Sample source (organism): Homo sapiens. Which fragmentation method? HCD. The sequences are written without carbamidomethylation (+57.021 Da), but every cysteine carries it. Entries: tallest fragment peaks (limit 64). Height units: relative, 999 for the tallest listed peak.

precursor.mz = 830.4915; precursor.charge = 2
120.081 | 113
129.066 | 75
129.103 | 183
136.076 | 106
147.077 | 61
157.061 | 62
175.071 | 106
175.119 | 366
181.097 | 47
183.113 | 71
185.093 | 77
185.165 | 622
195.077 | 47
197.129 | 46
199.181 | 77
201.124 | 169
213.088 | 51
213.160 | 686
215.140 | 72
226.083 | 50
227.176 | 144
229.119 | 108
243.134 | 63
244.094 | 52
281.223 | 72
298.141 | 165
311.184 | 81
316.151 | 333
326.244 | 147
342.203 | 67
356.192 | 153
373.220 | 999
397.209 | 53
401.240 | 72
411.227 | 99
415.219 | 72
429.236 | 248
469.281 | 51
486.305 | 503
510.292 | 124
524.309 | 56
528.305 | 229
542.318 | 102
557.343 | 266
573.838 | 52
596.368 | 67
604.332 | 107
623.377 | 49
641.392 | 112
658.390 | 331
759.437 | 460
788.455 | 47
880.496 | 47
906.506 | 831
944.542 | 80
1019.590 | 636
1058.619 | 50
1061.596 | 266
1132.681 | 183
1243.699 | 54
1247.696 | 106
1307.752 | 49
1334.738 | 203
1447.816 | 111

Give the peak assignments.
120.08 is Imm-F, 175.12 is y1, 183.11 is internal-IS-H2O, 185.17 is a2, 199.18 is internal-IL-CO, 201.12 is internal-IS, 213.16 is b2, 227.18 is internal-IL, 229.12 is internal-DI, 298.14 is internal-ISD-H2O, 316.15 is internal-ISD, 326.24 is b3, 342.20 is internal-DIL, 356.19 is y3-NH3, 373.22 is y3, 415.22 is internal-VISD, 429.24 is internal-ISDI, 469.28 is y4-NH3, 486.31 is y4, 528.31 is b5, 557.34 is y5, 623.38 is b6-H2O, 641.39 is b6, 658.39 is y6, 759.44 is y7, 906.51 is y8, 1019.59 is y9, 1132.68 is y10, 1247.70 is y11, 1334.74 is y12, 1447.82 is y13

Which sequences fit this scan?
LVISDILFTTALPTR, very high

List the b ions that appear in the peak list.
b2, b3, b5 and b6.

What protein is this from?
G-protein coupled receptor 183 (GPR183, P32249), residues 73 to 87.

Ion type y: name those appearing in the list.
y1, y3, y4, y5, y6, y7, y8, y9, y10, y11, y12 and y13.

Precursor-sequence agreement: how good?
The computed m/z is 830.4876; the error is therefore +4.7 ppm.